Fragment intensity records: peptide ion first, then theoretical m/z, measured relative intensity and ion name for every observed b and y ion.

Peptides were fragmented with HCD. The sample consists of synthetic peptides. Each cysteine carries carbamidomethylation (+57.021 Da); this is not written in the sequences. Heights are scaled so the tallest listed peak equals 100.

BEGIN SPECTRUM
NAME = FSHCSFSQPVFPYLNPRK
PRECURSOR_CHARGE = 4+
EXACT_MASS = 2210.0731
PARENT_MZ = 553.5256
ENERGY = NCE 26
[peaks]
147.113 : 3 y1
235.108 : 3 b2
372.167 : 1 b3
383.652 : 4 b6++
400.267 : 4 y3
410.905 : 29 y10+++
427.169 : 5 b7++
444.259 : 15 y7++
491.198 : 4 b8++
514.310 : 5 y4
517.793 : 34 y8++
532.197 : 3 b4
567.327 : 5 y9++
589.258 : 1 b10++
615.853 : 100 y10++
619.229 : 7 b5
627.394 : 3 y5
679.883 : 3 y11++
688.676 : 1 y17+++
723.399 : 4 y12++
766.298 : 9 b6
790.457 : 2 y6
853.330 : 6 b7
887.510 : 27 y7
981.388 : 7 b8
1034.578 : 10 y8
END SPECTRUM

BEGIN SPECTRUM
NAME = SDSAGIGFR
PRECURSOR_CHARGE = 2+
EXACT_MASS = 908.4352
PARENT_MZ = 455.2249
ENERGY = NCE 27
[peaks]
175.119 : 14 y1
203.066 : 48 b2
290.098 : 16 b3
322.187 : 4 y2
354.195 : 5 y7++
361.135 : 4 b4
379.209 : 50 y3
418.157 : 4 b5
492.293 : 20 y4
531.241 : 5 b6
549.314 : 100 y5
620.352 : 37 y6
707.383 : 65 y7
822.410 : 6 y8
END SPECTRUM

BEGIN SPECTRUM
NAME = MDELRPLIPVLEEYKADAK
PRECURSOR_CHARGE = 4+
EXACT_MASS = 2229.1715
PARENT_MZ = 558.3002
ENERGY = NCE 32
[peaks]
147.113 : 40 y1
218.150 : 97 y2
247.075 : 20 b2
348.190 : 15 y6++
371.681 : 10 b6++
404.214 : 18 y4
421.559 : 28 y11+++
428.223 : 13 b7++
532.309 : 17 y5
533.292 : 11 b9++
533.774 : 33 y9++
583.309 : 12 y10++
631.835 : 100 y11++
633.341 : 10 b16+++
645.302 : 17 b5
662.042 : 13 y17+++
695.372 : 28 y6
700.384 : 48 y18+++
824.415 : 31 y7
855.439 : 72 b7
953.457 : 47 y8
968.523 : 40 b8
1066.542 : 61 y9
1164.645 : 8 b10
1165.610 : 13 y10
END SPECTRUM

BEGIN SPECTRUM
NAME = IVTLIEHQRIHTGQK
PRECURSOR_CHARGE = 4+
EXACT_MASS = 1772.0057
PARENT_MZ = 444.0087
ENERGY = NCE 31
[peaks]
138.089 : 1 y2++
147.113 : 16 y1
213.160 : 15 b2
275.171 : 2 y2
314.207 : 1 b3
332.193 : 7 y3
368.872 : 2 y9+++
420.246 : 3 y7++
433.241 : 13 y4
449.581 : 12 y11+++
481.281 : 2 b12+++
484.275 : 10 y8++
487.276 : 14 y12+++
520.958 : 22 y13+++
552.805 : 35 y9++
553.981 : 4 y14+++
570.299 : 7 y5
617.326 : 49 y10++
673.868 : 100 y11++
683.383 : 2 y6
730.410 : 33 y12++
780.934 : 19 y13++
967.543 : 3 y8
END SPECTRUM

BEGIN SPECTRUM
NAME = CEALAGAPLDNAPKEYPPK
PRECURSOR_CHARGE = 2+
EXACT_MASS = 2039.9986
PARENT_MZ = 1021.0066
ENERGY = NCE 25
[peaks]
341.218 : 30 y3
361.118 : 29 b3
474.202 : 6 b4
504.282 : 6 y4
545.239 : 16 b5
602.260 : 15 b6
673.297 : 44 b7
748.891 : 7 y14++
784.409 : 8 y15++
840.951 : 14 y16++
858.472 : 6 y7
876.470 : 16 y17++
1043.552 : 14 y9
1158.579 : 6 y10
1368.716 : 100 y12
1439.753 : 7 y13
1496.774 : 42 y14
1567.812 : 23 y15
1700.795 : 18 b16
END SPECTRUM

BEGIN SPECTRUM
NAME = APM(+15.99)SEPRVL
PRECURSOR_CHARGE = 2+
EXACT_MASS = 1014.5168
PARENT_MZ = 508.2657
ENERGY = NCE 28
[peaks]
132.102 : 1 y1
169.097 : 6 b2
231.170 : 1 y2
242.666 : 1 y4++
316.133 : 2 b3
387.271 : 1 y3
393.184 : 1 b7++
403.165 : 1 b4
424.221 : 5 y7++
442.718 : 2 b8++
472.747 : 100 y8++
484.324 : 25 y4
532.207 : 4 b5
613.367 : 4 y5
700.399 : 22 y6
785.361 : 1 b7
847.434 : 17 y7
884.429 : 1 b8
944.487 : 1 y8
END SPECTRUM

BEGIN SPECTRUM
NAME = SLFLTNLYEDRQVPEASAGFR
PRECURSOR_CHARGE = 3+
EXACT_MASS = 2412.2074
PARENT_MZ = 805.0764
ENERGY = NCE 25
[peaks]
175.119 : 9 y1
201.123 : 41 b2
348.192 : 56 b3
417.709 : 34 y8++
461.276 : 8 b4
537.278 : 8 y5
608.315 : 10 y6
609.323 : 15 y11++
666.836 : 9 y12++
676.846 : 8 b11++
731.358 : 31 y13++
740.875 : 8 b12++
790.409 : 14 b13++
812.889 : 59 y14++
834.410 : 94 y8
869.431 : 37 y15++
926.453 : 49 y16++
976.977 : 100 y17++
1033.519 : 57 y18++
1107.053 : 55 y19++
1579.812 : 7 b13
END SPECTRUM

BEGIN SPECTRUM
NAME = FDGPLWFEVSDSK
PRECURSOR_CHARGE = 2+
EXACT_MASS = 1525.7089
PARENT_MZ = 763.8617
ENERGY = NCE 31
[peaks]
147.113 : 4 y1
234.145 : 26 y2
263.103 : 14 b2
320.124 : 8 b3
349.172 : 8 y3
417.177 : 3 b4
436.204 : 31 y4
499.235 : 1 y8++
530.261 : 8 b5
535.272 : 22 y5
604.303 : 18 y10++
632.814 : 12 y11++
664.315 : 28 y6
716.340 : 11 b6
811.383 : 100 y7
863.409 : 2 b7
992.451 : 2 b8
997.463 : 88 y8
1110.547 : 17 y9
1207.599 : 10 y10
1264.621 : 15 y11
1379.648 : 8 y12
END SPECTRUM

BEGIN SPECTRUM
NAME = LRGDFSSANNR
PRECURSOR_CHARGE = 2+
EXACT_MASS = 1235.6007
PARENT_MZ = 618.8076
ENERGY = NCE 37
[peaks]
175.119 : 52 y1
270.192 : 22 b2
289.162 : 7 y2
327.214 : 4 b3
403.205 : 6 y3
442.241 : 70 b4
474.242 : 11 y4
561.274 : 19 y5
562.266 : 19 y10++
589.309 : 14 b5
648.306 : 44 y6
676.341 : 14 b6
763.373 : 24 b7
795.374 : 93 y7
834.410 : 24 b8
910.401 : 17 y8
948.453 : 26 b9
967.423 : 100 y9
1062.496 : 14 b10
END SPECTRUM

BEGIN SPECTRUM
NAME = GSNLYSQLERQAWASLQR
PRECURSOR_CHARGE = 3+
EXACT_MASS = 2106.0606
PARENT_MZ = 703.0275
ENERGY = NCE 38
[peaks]
145.061 : 4 b2
175.119 : 54 y1
259.104 : 27 b3
303.178 : 9 y2
372.188 : 11 b4
416.262 : 3 y3
503.294 : 24 y4
558.307 : 22 y9++
574.331 : 34 y5
622.828 : 10 y10++
679.370 : 14 y11++
743.400 : 17 y12++
760.410 : 30 y6
786.916 : 95 y13++
831.447 : 17 y7
868.447 : 100 y14++
924.989 : 13 y15++
959.506 : 11 y8
982.011 : 4 y16++
1347.665 : 4 b12
END SPECTRUM

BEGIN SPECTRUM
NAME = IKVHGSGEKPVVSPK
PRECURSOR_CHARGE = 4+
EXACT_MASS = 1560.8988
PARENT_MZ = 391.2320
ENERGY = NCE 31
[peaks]
147.113 : 27 y1
239.660 : 6 b4++
244.166 : 81 y2
313.697 : 100 y6++
331.198 : 49 y3
377.745 : 9 y7++
378.221 : 8 b11+++
407.891 : 33 y12+++
430.266 : 34 y4
440.914 : 23 y13+++
468.767 : 9 b9++
483.612 : 79 y14+++
514.293 : 12 y10++
529.334 : 26 y5
542.803 : 36 y11++
611.333 : 49 y12++
626.387 : 99 y6
660.867 : 28 y13++
808.431 : 10 b8
END SPECTRUM

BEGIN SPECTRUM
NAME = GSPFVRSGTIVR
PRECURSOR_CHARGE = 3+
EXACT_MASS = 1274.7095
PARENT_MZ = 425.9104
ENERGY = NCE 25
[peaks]
145.061 : 9 b2
175.119 : 2 y1
274.187 : 1 y2
387.271 : 1 y3
394.741 : 3 y7++
444.275 : 22 y8++
517.809 : 48 y9++
566.335 : 100 y10++
632.373 : 1 y6
END SPECTRUM